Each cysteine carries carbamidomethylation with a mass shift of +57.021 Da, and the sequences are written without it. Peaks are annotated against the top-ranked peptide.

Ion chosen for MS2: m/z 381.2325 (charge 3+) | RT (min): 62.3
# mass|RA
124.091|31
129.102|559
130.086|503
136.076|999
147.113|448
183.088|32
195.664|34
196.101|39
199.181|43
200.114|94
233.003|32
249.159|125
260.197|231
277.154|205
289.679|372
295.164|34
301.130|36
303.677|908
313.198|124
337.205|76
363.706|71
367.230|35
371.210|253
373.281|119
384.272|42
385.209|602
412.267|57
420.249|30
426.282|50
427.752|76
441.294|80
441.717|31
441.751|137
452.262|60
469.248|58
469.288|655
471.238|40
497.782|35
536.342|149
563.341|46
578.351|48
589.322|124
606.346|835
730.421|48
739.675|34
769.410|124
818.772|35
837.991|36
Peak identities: 147.113 -> y1 +K | 260.197 -> y2 +L | 373.281 -> y3 +L | 536.342 -> y4 +Y | 337.205 -> y5++ +H | 730.421 -> y6 +G | 200.114 -> b1 +(carb)-R | 313.198 -> b2 +L | 412.267 -> b3 +V | 469.288 -> b4 +G | 606.346 -> b5 +H | 303.677 -> b5++ | 769.410 -> b6 +Y | 385.209 -> b6++ | 441.751 -> b7++ +L | 129.102 -> y1-H2O | 130.086 -> y1-NH3 | 452.262 -> b4-NH3 | 589.322 -> b5-NH3 | 295.164 -> b5-NH3++ | 384.272 -> a3 | 441.294 -> a4 | 578.351 -> a5 | 249.159 -> internal YL-CO | 277.154 -> internal YL | 301.130 -> internal HY | 471.238 -> internal GHYL | 136.076 -> Imm-Y
Possible sequences:
  (carb)-RLVGHYLLK: probable, 90%
PTMs: carbamylation on the N-terminus
Formula: C53H88N16O12
Precursor error: -1.0 ppm
Bonds covered: 8 of 8
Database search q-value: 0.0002
Taxon: Trichoplusia ni
Neutral mass: 1140.676 Da
Residues whose order the peaks leave open: none

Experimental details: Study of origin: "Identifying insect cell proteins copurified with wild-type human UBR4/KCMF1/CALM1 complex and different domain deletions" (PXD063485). The sample was prepared from Trichoplusia ni. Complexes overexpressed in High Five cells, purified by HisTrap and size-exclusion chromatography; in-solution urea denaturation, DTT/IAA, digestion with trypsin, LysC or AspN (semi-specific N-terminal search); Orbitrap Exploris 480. Recorded for this sample: strain: High Five cells; material: purified recombinant human UBR4/KCMF1/CALM1 complex with copurified insect proteins; extract: HisTrap affinity and size-exclusion purification. Digestion was done with trypsin. Mass spectrometer: Orbitrap Exploris 480. Fragmentation method: HCD.